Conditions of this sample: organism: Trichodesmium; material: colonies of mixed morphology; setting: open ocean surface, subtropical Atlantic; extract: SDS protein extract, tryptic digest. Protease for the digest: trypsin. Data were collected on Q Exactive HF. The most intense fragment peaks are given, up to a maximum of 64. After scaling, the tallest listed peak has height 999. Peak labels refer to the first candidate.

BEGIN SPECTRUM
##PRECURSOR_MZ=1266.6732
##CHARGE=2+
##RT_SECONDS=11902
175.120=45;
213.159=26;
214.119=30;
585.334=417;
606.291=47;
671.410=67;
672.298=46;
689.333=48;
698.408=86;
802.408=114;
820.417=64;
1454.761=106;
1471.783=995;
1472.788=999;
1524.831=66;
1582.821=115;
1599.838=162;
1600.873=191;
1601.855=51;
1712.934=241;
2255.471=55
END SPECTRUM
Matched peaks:
mz,ion
175.12,y1+
585.33,y5+
606.29,b6+
689.33,b7-H2O+
698.41,y6+
802.41,b8-H2O+
820.42,b8+
1454.76,y14-NH3+
1471.78,y14+
1472.79,y14+ isotope
1582.82,y15-NH3+
1599.84,y15+
1712.93,y16+
First choice: ASGLNYTILQPSGFASNLLPLAER 90%
PTMs: none | Mass error: -2.6 ppm | Bond coverage: 7 of 23 | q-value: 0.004 | Observed mass: 2531.332 Da | Residues the ladder does not order: A1-Y6, T7-I8, P11-L18, P20-E23